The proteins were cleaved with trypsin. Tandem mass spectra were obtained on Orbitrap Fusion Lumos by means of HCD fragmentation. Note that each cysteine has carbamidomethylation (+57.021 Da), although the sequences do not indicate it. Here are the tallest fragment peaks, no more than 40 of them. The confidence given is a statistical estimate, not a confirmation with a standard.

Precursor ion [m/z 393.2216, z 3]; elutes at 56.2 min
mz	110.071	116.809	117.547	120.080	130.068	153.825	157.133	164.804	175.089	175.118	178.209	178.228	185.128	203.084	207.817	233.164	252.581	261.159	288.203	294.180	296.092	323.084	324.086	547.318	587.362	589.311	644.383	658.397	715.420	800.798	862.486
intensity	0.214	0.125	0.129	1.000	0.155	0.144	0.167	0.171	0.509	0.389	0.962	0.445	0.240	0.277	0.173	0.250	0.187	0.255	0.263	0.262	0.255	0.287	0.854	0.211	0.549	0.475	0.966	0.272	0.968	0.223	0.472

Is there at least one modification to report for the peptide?
Yes. Present: a diglycine remnant of ubiquitin on K8.

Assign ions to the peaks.
imm. F at 120.080, y6 at 715.420, y5 at 644.383, y4 at 587.362, a2 at 175.089, y7 at 862.486, y1 at 175.118, b2 at 203.084, y2 at 288.203, y4++ at 294.180, internal LF at 261.159, internal LF-CO at 233.164, internal AL at 185.128, internal AL-CO at 157.133

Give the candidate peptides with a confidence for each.
1. MALFAGGK(gg)LR	99%

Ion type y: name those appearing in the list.
y1, y2, y4, y5, y6 and y7.

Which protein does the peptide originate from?
Transmembrane emp24 domain-containing protein 4 (TMED4, Q7Z7H5), residues 121 to 130.

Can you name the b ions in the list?
b2.